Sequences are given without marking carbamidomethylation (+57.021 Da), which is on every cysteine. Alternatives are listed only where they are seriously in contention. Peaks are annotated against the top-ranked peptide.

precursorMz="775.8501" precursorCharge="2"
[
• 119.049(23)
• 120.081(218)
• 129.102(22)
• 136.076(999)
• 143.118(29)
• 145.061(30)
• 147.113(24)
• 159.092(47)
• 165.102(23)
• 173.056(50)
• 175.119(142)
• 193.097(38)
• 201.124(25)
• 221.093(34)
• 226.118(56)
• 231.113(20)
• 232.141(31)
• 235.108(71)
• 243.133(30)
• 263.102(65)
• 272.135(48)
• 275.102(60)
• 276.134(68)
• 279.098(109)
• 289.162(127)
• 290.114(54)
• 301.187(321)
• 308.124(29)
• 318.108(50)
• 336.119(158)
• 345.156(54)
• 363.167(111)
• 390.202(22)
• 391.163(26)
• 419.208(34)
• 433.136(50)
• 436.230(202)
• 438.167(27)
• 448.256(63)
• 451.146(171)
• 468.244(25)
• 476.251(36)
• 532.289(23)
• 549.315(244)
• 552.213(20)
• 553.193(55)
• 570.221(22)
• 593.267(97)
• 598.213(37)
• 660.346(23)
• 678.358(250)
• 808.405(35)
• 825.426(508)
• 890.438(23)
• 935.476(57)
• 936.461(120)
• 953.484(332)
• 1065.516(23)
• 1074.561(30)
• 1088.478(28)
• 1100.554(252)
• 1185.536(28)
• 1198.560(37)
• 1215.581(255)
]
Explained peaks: 120.081 imm. F, 136.076 imm. Y, 145.061 a2, 173.056 b2, 175.119 y1, 193.097 int GY-28, 221.093 int GY, 235.108 int DF-28, 243.133 int EL, 263.102 int DF, 272.135 y2-17, 276.134 int FQ, 279.098 int YD, 289.162 y2, 308.124 a3, 318.108 b3-18, 336.119 b3, 390.202 int FEL, 391.163 int DFQ, 419.208 y3-17, 433.136 b4-18, 436.230 y3, 451.146 b4, 468.244 y7-18^2, 532.289 y4-17, 549.315 y4, 570.221 a5, 598.213 b5, 660.346 y5-18, 678.358 y5, 808.405 y6-17, 825.426 y6, 935.476 y7-18, 936.461 y7-17, 953.484 y7, 1100.554 y8, 1198.560 y9-17, 1215.581 y9
Likeliest peptide: DGYDFQFELFNR
Probability correct: 99%
Chemical formula: C72H95N17O22
Calculated mass: 1549.6838 Da
Source protein: Formyl-CoA transferase (FRAAL0382, Q0RTP0)
Taxon: Frankia alni
Observed mass: 1549.686 Da

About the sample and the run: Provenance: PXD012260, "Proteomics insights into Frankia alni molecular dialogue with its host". Taxon: Frankia alni ACN14a. Experimental condition: strain: ACN14a. Enzymatic digestion was performed using trypsin. MS/MS acquired on Q Exactive.